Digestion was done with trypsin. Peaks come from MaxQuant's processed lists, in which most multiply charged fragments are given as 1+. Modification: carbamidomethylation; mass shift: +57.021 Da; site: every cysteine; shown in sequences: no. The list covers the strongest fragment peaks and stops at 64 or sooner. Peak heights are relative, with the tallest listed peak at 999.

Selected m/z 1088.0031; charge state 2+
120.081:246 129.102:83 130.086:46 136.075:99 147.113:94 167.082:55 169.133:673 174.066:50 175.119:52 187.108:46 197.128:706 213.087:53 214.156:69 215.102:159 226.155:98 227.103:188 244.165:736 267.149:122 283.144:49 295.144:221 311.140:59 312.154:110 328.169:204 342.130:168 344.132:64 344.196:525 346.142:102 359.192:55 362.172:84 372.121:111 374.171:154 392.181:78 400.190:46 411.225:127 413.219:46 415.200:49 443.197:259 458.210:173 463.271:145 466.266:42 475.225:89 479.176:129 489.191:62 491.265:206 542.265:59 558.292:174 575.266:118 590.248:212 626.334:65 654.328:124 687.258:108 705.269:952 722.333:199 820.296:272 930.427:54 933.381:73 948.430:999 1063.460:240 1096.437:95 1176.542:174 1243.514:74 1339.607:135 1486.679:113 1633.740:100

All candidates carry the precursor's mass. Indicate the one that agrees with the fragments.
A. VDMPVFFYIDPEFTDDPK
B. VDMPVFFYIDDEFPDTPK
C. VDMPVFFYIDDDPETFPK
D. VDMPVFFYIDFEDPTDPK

A, that is, VDMPVFFYIDPEFTDDPK.

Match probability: 99%
Fragment ions:
120.081  F immonium
129.102  y1-H2O+
130.086  y1-NH3+
136.075  Y immonium
147.113  y1+
187.108  a2+
215.102  b2+
226.155  y2-H2O+
244.165  y2+
328.169  int(MPV)
342.130  int(DPE)
344.196  int(PVF)
346.142  b3+
359.192  y3+
374.171  int(PEF)
392.181  int(YID)
415.200  a4+
443.197  b4+
458.210  int(FFY)
479.176  int(FTDD)
491.265  int(PVFF)
542.265  b5+
575.266  y5+
590.248  int(PEFTD)
654.328  int(PVFFY)
705.269  int(PEFTDD)
722.333  y6+
930.427  y8-H2O+
948.430  y8+
1063.460  y9+
1176.542  y10+
1339.607  y11+
1486.679  y12+
1633.740  y13+